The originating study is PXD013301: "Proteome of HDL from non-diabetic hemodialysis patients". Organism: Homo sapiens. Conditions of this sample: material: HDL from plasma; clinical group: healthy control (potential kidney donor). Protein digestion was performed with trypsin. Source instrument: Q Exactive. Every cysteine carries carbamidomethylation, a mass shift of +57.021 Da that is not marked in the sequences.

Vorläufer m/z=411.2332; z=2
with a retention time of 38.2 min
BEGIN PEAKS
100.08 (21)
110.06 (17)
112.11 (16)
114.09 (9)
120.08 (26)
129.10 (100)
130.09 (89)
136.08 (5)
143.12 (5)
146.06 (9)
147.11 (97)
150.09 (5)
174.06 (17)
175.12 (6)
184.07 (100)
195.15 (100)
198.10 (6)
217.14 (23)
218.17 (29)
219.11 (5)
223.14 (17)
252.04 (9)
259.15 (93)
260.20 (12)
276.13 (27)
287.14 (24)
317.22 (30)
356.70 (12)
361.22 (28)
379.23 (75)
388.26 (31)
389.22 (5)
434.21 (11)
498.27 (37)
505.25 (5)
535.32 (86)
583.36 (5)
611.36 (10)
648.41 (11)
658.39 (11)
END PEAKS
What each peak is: 147.11: y1 +K | 260.20: y2 +I | 317.22: y3 +G | 388.26: y4 +A | 535.32: y5 +F | 648.41: y6 +I | 174.06: b1 +[Delta:H(2)C(2)]-M[Oxidation] | 287.14: b2 +I | 434.21: b3 +F | 505.25: b4 +A | 129.10: y1-H2O | 130.09: y1-NH3 | 223.14: b2-CH4SO | 498.27: b5-CH4SO | 611.36: b6-CH4SO | 146.06: a1 | 259.15: a2 | 379.23: precursor-CH4SO^2+ | 219.11: int(FA) | 276.13: int(FAG) | 389.22: int(IFAG) | 120.08: immonium F
Candidate: [Delta:H(2)C(2)]-M[Oxidation]IFAGIK
Conf.: good
Monoisotopic mass: 820.4517 Da
Matched intensity: 67%
Bonds covered: 6 of 6
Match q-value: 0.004
Precursor neutral mass: 820.452 Da
Residues whose order the peaks leave open: none